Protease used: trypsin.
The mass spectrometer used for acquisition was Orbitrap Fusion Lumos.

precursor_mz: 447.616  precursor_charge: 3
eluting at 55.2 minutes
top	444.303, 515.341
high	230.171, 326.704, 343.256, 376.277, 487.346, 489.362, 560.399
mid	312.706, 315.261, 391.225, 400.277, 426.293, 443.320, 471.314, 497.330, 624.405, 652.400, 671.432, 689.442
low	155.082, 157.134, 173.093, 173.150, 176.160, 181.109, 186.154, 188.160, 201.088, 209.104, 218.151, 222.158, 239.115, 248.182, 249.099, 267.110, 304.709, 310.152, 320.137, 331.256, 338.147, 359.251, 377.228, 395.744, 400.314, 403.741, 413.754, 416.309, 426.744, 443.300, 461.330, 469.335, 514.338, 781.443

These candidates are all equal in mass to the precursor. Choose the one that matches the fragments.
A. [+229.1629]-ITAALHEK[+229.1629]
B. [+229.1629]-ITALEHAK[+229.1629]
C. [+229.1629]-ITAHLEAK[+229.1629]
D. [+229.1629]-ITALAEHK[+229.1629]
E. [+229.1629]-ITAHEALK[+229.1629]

E, [+229.1629]-ITAHEALK[+229.1629]. b and y ions matched to peaks: 5 for A, 5 for B, 8 for C, 5 for D and 13 for E.

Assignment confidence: 99%
Labelled peaks: 155.08 is internal-TA-H2O, 173.09 is internal-TA, 181.11 is internal-AH-CO, 201.09 is internal-EA, 209.10 is internal-AH, 230.17 is cleaved tag, 239.12 is internal-HE-CO, 249.10 is internal-HE-H2O, 267.11 is internal-HE, 310.15 is internal-TAH, 315.26 is a_1, 320.14 is internal-AHE-H2O, 326.70 is b_4^2+, 338.15 is internal-AHE, 343.26 is b_1, 359.25 is y_1-NH3, 376.28 is y_1, 391.23 is b_5^2+, 413.75 is y_5^2+, 416.31 is a_2, 426.29 is b_2-H2O, 426.74 is b_6^2+, 444.30 is b_2, 487.35 is a_3, 489.36 is y_2, 497.33 is b_3-H2O, 515.34 is b_3, 560.40 is y_3, 624.41 is a_4, 652.40 is b_4, 671.43 is y_4-H2O, 689.44 is y_4, 781.44 is b_5